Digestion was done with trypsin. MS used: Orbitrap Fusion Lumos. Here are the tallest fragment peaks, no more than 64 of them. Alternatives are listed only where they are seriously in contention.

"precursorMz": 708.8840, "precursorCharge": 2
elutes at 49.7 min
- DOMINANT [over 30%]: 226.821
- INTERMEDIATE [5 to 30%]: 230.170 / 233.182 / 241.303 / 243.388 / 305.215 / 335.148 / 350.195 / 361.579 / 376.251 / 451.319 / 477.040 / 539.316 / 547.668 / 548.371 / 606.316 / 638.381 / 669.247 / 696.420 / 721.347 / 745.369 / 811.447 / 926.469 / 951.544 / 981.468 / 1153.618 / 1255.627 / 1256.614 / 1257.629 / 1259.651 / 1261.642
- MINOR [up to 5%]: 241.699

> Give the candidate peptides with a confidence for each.
[TMTpro]-WDN[Deamidated]GTSK[TMTpro]
Confidence in the match: high

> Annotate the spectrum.
y1 451.319; y4 696.420; y5 811.447; y6 926.469; b2 606.316; b3 721.347; cleaved tag 305.215

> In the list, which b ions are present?
b2 and b3.

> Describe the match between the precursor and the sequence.
The error is -0.5 ppm, given a calculated m/z of 708.8844.